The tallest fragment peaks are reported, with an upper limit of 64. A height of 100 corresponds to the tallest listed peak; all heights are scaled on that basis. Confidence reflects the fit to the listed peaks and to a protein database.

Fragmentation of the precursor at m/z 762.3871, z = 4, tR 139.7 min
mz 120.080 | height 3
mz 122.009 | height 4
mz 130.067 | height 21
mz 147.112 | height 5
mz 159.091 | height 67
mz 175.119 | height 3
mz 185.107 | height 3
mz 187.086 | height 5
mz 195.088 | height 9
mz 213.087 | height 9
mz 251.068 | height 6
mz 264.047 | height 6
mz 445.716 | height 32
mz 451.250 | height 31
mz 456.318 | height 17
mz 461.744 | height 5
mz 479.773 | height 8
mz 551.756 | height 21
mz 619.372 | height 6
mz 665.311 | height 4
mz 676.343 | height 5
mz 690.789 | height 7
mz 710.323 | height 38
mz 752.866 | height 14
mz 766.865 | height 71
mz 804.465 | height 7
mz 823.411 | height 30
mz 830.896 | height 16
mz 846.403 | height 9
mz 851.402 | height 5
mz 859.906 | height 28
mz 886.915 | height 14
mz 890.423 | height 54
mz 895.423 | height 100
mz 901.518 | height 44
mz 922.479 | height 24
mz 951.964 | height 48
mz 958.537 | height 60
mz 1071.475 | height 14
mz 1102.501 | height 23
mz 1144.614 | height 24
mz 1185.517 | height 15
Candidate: GHSNNADRPGLGENIWALWGPANYPLVK
P(correct): 0.90
Modified residues: none | Formula: C138H204N40O39 | Calculated mass: 3045.5209 Da | Share of listed intensity explained: 67% | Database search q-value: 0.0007 | Protein's organism: Heligmosomoides polygyrus | Neutral mass: 3045.519 Da | Peptide ends: one end was not made by the enzyme | Order not fixed by the main ion series: G1-H2, N4-N14, A22-Y24, P25-V27
Fragment annotation: [(147.112, "y1+"), (159.091, "imm(W)"), (195.088, "b2+"), (456.318, "y4+"), (479.773, "y9++"), (551.756, "b11-NH3++"), (710.323, "b14++"), (766.865, "b15++"), (804.465, "y7+"), (859.906, "b16++"), (886.915, "b17-NH3++"), (895.423, "b17++"), (901.518, "y8+"), (922.479, "y25+++"), (951.964, "b18++"), (958.537, "y9+"), (1102.501, "b11-NH3+"), (1144.614, "y10+")]

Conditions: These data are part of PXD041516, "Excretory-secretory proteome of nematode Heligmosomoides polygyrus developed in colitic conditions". Derived from Heligmosomoides polygyrus bakeri. Sample conditions: material: excretory-secretory products; time: L4 stage (6 days post infection). The protein sample was treated with trypsin for digestion. Instrument of acquisition: LTQ Orbitrap Elite.